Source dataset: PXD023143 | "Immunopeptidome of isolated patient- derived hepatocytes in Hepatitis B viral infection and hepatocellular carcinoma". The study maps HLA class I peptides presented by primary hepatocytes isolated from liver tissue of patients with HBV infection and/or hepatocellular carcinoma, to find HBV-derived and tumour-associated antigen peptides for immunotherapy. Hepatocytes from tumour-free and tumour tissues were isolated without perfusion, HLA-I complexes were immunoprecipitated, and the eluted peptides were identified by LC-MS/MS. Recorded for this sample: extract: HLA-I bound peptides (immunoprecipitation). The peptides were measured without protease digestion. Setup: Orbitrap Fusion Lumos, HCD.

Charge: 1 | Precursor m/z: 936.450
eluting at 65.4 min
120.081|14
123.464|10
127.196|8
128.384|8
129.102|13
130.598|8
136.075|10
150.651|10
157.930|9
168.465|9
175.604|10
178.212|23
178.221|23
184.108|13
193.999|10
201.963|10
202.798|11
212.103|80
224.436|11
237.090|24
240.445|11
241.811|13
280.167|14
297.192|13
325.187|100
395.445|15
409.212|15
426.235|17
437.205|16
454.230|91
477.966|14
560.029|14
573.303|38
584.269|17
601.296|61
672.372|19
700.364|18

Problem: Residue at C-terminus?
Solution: It is methionine (M).

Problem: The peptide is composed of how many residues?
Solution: It has 8 residues.

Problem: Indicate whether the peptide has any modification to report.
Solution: Yes, the following: oxidation on M8.

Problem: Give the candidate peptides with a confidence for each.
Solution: PNLEFVAM[+15.9949]
Confidence: near certain, 99%

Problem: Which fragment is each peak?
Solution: imm F (120.081) | a2 (184.108) | b2 (212.103) | y2 (237.090) | a3 (297.192) | b3 (325.187) | a4 (426.235) | b4-NH3 (437.205) | b4 (454.230) | a5 (573.303) | b5-NH3 (584.269) | b5 (601.296) | a6 (672.372) | b6 (700.364)

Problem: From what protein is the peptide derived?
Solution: GTP-binding nuclear protein Ran (RAN, P62826), residues 172 to 179.